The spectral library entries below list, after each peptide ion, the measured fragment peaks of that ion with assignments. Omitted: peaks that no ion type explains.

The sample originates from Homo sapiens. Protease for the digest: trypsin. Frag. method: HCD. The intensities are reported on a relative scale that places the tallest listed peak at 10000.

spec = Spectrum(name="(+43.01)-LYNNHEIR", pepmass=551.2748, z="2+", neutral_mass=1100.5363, mz_values=[86.097, 87.056, 110.071, 129.102, 136.075, 157.097, 175.118, 278.112, 288.202, 320.160, 391.698, 417.248, 455.215, 473.228, 554.304, 651.325, 668.348, 765.361, 782.386, 928.427, 945.450], intensity_values=[6978, 330, 1064, 5127, 10000, 2117, 2966, 299, 3406, 323, 1127, 1283, 260, 1338, 1384, 258, 1340, 779, 3833, 323, 1266], label=["immonium L/I", "immonium N", "immonium H", "a1", "immonium Y", "b1", "y1", "int(YN)", "y2", "b2", "y6²⁺", "y3", "b7-H2O²⁺", "y7²⁺", "y4", "y5-NH3", "y5", "y6-NH3", "y6", "y7-NH3", "y7"])
Conf.: secure, 99%